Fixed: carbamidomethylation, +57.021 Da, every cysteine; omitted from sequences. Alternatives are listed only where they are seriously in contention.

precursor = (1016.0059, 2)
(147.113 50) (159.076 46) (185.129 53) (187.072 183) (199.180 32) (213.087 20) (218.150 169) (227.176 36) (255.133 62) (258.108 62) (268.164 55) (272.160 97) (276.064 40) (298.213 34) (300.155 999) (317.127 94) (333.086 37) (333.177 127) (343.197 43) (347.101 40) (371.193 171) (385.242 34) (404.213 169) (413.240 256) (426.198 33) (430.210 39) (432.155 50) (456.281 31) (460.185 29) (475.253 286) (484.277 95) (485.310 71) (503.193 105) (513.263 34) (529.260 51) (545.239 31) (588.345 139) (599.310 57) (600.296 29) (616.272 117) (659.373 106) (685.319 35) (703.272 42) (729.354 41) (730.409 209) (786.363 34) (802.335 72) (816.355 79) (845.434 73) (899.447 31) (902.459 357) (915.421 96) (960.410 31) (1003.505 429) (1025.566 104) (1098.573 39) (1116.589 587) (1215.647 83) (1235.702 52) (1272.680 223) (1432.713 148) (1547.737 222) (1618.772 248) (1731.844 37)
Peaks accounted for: {"147.113": "y1 +K", "218.150": "y2 +A", "333.177": "y3 +D", "404.213": "y4 +A", "475.253": "y5 +A", "659.373": "y7 +AL", "730.409": "y8 +A", "845.434": "y9 +D", "902.459": "y10 +G", "1003.505": "y11 +T", "1116.589": "y12 +L", "1215.647": "y13 +V", "1272.680": "y14 +G", "1432.713": "y15 +C", "1547.737": "y16 +D", "1618.772": "y17 +A", "1731.844": "y18 +I", "187.072": "b2 +DA", "300.155": "b3 +I", "413.240": "b4 +I", "484.277": "b5 +A", "599.310": "b6 +D", "816.355": "b8 +CG", "915.421": "b9 +V", "1098.573": "y12-18", "159.076": "a2", "272.160": "a3", "385.242": "a4", "456.281": "a5", "185.129": "internal AI", "199.180": "internal II-28", "227.176": "internal II", "258.108": "internal DAA", "276.064": "internal DC", "298.213": "internal AII", "317.127": "internal CGV", "333.086": "internal DCG", "347.101": "internal ADC", "371.193": "internal DAAL", "430.210": "internal CGVL", "432.155": "internal DCGV", "460.185": "internal IADC"}
Ranked matches:
1) DAIIADCGVLTGDAALAADAK (confidence 0.99)
Modified residues: only the fixed ones
Chemical formula: C85H143N23O32S
Explained intensity: 84%
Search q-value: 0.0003
Observed mass: 2029.997 Da

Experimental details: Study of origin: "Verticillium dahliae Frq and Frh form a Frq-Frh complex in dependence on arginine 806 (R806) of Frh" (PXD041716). Species: Verticillium dahliae JR2. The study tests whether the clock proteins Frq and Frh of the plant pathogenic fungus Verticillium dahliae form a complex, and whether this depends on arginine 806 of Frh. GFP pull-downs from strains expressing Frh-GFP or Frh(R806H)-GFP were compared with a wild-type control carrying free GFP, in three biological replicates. Conditions of this sample: strain: JR2; material: mycelium; medium: simulated xylem medium (liquid); time: 2 days. The digest was prepared with trypsin. How were the spectra acquired? On Q Exactive HF, using HCD.